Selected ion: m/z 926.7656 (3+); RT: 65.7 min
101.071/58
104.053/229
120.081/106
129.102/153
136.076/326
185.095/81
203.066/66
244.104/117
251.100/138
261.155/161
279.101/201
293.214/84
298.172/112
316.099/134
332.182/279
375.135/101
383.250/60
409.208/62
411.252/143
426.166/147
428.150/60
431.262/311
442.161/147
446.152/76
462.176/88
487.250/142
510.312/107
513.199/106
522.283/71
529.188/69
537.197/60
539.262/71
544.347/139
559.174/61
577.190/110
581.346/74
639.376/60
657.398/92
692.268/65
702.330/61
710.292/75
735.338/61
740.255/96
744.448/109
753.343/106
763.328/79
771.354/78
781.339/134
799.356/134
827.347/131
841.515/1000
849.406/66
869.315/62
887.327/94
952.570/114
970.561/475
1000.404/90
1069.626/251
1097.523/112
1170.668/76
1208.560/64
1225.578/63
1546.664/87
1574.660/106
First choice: DSMQDYFLYTDDNTVEPSLIVANK (confidence 0.99)
Calculated mass: 2777.2742 Da
Intensity explained: 53%
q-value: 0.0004
Annotation:
101.071/58 <imm(Q)>
104.053/229 <imm(M)>
120.081/106 <imm(F)>
129.102/153 <y1-H2O>
136.076/326 <imm(Y)>
185.095/81 <?>
203.066/66 <b2>
244.104/117 <?>
251.100/138 <?>
261.155/161 <y2>
279.101/201 <?>
293.214/84 <?>
298.172/112 <?>
316.099/134 <b3-H2O>
332.182/279 <?>
375.135/101 <internal MQD>
383.250/60 <?>
409.208/62 <?>
411.252/143 <?>
426.166/147 <internal DYF>
428.150/60 <?>
431.262/311 <y4>
442.161/147 <?>
446.152/76 <internal TDDN>
462.176/88 <?>
487.250/142 <?>
510.312/107 <?>
513.199/106 <?>
522.283/71 <?>
529.188/69 <?>
537.197/60 <?>
539.262/71 <?>
544.347/139 <y5>
559.174/61 <b5-H2O>
577.190/110 <b5>
581.346/74 <?>
639.376/60 <?>
657.398/92 <?>
692.268/65 <?>
702.330/61 <?>
710.292/75 <?>
735.338/61 <?>
740.255/96 <b6>
744.448/109 <y7>
753.343/106 <?>
763.328/79 <?>
771.354/78 <?>
781.339/134 <?>
799.356/134 <?>
827.347/131 <?>
841.515/1000 <y8>
849.406/66 <?>
869.315/62 <b7-H2O>
887.327/94 <b7>
952.570/114 <?>
970.561/475 <y9>
1000.404/90 <b8>
1069.626/251 <y10>
1097.523/112 <?>
1170.668/76 <y11>
1208.560/64 <?>
1225.578/63 <?>
1546.664/87 <?>
1574.660/106 <?>
Probable co-eluting peptide: DYYALQTFFNTPNEK, charge 2, m/z 925.93; its peaks: b3 at 442.161, y4 at 487.250, b4 at 513.199, y7 at 849.406, y9 at 1097.523, y10 at 1225.578

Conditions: Protease for the digest: trypsin.